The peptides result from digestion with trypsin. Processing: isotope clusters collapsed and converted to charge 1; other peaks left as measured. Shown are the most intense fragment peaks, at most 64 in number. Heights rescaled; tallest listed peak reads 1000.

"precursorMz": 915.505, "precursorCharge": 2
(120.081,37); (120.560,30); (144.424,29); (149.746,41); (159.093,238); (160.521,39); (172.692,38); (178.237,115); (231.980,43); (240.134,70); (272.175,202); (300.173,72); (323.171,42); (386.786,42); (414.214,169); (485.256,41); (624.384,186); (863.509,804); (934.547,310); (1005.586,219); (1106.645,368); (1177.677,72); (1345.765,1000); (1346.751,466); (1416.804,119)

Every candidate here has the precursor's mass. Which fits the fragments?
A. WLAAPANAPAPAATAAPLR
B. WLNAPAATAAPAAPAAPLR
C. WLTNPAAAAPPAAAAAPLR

Best fit: B
Match counts for b and y ions: 2 for A, 11 for B and 3 for C.

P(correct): 98%
Fragment matches:
  159.093 W immonium
  240.134 internal-APA
  272.175 a2
  300.173 b2
  414.214 b3
  485.256 b4
  624.384 y6
  863.509 y9
  934.547 y10
  1005.586 y11
  1106.645 y12
  1177.677 y13
  1345.765 y15
  1416.804 y16